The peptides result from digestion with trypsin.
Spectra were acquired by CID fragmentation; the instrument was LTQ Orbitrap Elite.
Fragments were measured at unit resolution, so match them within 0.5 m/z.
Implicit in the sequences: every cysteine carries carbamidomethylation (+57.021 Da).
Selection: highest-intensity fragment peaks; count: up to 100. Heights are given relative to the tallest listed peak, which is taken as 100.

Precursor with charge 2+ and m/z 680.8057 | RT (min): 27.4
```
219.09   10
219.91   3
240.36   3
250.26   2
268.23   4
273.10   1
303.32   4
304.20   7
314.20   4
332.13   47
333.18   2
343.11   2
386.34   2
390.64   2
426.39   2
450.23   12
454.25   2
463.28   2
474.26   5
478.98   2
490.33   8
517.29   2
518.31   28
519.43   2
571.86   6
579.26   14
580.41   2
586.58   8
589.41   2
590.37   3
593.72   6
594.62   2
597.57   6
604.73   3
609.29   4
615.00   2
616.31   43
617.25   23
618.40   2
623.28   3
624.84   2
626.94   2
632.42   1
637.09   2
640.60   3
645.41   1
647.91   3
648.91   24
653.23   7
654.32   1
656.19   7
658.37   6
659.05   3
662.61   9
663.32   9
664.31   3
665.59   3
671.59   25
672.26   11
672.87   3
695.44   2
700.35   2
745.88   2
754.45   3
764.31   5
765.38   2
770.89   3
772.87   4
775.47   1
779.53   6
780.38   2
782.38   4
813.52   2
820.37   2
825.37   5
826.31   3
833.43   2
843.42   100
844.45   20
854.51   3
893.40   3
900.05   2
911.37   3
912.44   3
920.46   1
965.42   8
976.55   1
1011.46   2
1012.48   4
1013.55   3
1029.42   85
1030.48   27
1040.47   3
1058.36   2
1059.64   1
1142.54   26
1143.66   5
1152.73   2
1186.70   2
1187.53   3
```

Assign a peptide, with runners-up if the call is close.
M[Oxidation]ALWYTEM[Oxidation]QR
Confidence: 99%

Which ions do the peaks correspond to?
y6 = 843.42, y7 = 1029.42, b3 = 332.13, b4 = 518.31, y7 iso1 = 1030.48, y8 = 1142.54, precursor-H2O²⁺ = 671.59, y6 iso1 = 844.45, y4 = 579.26, y3 = 450.23, b2 = 219.09, b5-H2O or y5-NH3 = 663.32, a4 = 490.33, a3 = 304.20, y8²⁺ = 571.86, y8 iso1 = 1143.66, y6-H2O = 825.37, b6-H2O = 764.31, b6 = 782.38, y7-NH3 = 1012.48, b3-H2O = 314.20, y2 = 303.32, y7-NH3 iso1 = 1013.55, b7-H2O = 893.40, b8-H2O = 1040.47, b7 = 911.37, b6-H2O iso1 = 765.38, y7-H2O = 1011.46, y4 iso1 = 580.41, b4 iso1 = 519.43

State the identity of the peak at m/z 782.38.
The signal at m/z 782.38 corresponds to b6, namely the first 6 residues (MALWYT), charge 1+.